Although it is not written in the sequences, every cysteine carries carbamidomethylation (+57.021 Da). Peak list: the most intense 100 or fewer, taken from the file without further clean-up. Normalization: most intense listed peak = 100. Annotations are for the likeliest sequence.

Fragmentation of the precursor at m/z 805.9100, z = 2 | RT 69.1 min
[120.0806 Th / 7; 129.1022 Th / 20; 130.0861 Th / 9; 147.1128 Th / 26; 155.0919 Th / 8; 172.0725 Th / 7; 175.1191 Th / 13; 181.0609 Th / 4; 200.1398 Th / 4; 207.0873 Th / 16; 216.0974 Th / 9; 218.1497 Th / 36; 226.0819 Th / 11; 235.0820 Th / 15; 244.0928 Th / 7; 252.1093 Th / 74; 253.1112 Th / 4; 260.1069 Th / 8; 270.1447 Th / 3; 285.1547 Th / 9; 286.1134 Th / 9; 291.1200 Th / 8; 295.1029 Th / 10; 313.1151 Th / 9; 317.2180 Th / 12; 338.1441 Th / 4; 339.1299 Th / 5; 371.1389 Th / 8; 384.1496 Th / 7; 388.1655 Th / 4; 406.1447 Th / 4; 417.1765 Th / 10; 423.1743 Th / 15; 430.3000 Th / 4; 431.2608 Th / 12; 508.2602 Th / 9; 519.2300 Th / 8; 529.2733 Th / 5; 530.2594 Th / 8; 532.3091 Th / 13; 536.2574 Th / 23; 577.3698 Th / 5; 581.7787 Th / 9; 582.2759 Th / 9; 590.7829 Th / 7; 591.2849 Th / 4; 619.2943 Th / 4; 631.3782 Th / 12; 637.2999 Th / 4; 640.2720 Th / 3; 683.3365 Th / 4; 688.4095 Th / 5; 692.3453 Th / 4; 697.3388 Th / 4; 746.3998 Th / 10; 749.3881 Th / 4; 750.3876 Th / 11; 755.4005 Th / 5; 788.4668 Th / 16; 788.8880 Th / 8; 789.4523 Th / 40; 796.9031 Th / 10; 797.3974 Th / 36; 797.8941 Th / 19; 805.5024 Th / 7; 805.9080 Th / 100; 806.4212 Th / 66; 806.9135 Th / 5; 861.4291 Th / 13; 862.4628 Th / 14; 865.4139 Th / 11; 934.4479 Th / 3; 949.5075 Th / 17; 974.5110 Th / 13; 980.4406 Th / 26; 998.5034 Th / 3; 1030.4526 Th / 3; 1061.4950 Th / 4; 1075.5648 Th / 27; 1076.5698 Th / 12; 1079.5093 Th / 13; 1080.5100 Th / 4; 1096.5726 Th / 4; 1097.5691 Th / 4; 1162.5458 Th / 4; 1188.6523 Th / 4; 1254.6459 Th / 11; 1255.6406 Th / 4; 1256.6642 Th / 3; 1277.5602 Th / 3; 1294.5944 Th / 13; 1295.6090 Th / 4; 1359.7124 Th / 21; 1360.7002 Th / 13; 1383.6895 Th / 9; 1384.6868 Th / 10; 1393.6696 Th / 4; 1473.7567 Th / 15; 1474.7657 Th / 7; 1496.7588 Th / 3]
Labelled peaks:
y1 +K 147.1128
y2 +A 218.1497
y3 +V 317.2180
y4 +N 431.2608
y5 +T 532.3091
y6 +V 631.3782
y7 +D 746.3998
y8 +D 861.4291
y9 +L 974.5110
y10 +T 1075.5648
y11 +I 1188.6523
y13 +GN 1359.7124
y14 +N 1473.7567
b2 +HN 252.1093
b4 +GN 423.1743
b5 +I 536.2574
b6 +T 637.2999
b7 +L 750.3876
b8 +D 865.4139
b9 +D 980.4406
b10 +V 1079.5093
b11++ +T 590.7829
b12 +N 1294.5944
b13 +V 1393.6696
b13++ 697.3388
y1-H2O 129.1022
y1-NH3 130.0861
y2-H2O 200.1398
y10-H2O++ 529.2733
b2-NH3 235.0820
b3-H2O 291.1200
b4-NH3 406.1447
b5-NH3 519.2300
b6-H2O 619.2943
b10-H2O 1061.4950
b11-H2O 1162.5458
b11-H2O++ 581.7787
a5 508.2602
parent-H2O++ 796.9031
parent-NH3++ 797.3974
parent++ 805.9080
int NG 172.0725
int TN 216.0974
int GNI 285.1547
int NGN 286.1134
b2 isotope 253.1112
b11-H2O++ isotope 582.2759
b11++ isotope 591.2849
parent-NH3++ isotope 797.8941
y10 isotope 1076.5698
b10 isotope 1080.5100
b12 isotope 1295.6090
y14 isotope 1474.7657
Peptide matches:
- HNGNITLDDVTNVAK | 0.99
Elemental formula: C67H111N21O25
Monoisotopic mass: 1609.8060 Da
Error: -0.3 ppm
Explained intensity: 64%
Bond coverage: 13 of 14
Neutral mass: 1609.805 Da
Residues the ladder does not order: G3-N4

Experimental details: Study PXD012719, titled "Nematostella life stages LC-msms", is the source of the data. The sample was taken from Nematostella vectensis. Digested with trypsin. Run on Q Exactive, fragmented with HCD.